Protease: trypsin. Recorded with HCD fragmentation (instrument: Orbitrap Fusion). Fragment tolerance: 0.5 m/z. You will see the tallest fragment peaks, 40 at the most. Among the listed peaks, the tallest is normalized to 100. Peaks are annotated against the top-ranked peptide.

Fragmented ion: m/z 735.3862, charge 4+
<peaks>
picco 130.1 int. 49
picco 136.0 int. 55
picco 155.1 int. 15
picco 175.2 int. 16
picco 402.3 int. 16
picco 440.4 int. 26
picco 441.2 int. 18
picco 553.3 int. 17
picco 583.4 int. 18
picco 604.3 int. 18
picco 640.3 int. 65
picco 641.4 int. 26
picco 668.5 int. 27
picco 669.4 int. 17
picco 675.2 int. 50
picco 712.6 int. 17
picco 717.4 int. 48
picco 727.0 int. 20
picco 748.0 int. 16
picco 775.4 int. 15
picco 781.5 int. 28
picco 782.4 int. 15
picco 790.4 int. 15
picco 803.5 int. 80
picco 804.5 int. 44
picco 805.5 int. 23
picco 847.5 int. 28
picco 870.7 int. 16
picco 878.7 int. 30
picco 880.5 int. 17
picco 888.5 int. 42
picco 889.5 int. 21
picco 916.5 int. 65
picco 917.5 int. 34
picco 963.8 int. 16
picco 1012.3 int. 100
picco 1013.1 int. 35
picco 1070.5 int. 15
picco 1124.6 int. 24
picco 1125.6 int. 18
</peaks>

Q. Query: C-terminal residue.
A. That is arginine (R).

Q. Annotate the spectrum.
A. 136.0 (imm. Y), 175.2 (y1), 402.3 (b6²⁺), 440.4 (y3 or b3), 553.3 (y4), 640.3 (b5), 641.4 (b5+i), 668.5 (y5), 675.2 (y18³⁺), 712.6 (y12²⁺), 748.0 (y13²⁺), 775.4 (a6), 781.5 (y6), 782.4 (y6+i), 803.5 (b6), 804.5 (b6+i), 878.7 (y15²⁺), 880.5 (y7), 916.5 (b7), 917.5 (b7+i), 963.8 (y17²⁺), 1012.3 (y18²⁺), 1070.5 (b9), 1124.6 (y9), 1125.6 (y9+i)

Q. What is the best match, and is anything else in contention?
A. RWPAEYLPGIFNASLVDEVLDIHQR [99%]